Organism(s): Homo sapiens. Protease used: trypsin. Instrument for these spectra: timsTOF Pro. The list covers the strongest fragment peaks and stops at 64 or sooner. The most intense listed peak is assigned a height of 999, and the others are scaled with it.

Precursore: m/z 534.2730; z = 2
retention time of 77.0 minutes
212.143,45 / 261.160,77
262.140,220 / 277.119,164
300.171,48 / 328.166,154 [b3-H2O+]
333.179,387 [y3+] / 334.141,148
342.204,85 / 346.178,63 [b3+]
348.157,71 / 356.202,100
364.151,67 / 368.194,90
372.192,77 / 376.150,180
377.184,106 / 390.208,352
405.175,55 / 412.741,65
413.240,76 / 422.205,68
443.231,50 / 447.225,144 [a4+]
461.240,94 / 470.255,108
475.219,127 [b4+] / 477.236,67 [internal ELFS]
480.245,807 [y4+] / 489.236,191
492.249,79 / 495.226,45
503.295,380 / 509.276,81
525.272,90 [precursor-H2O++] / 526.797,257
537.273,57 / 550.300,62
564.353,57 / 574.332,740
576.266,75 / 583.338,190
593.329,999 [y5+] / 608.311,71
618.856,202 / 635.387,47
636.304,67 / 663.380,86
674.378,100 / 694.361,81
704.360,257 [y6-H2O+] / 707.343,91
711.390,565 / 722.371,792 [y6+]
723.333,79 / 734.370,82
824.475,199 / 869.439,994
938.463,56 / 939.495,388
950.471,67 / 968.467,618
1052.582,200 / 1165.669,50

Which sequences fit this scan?
ITMELFSNI
ID confidence: 95%

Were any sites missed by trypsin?
Zero missed sites.

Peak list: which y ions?
y3, y4, y5 and y6.

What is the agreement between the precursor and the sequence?
The error is -5.1 ppm, given a calculated m/z of 534.2757.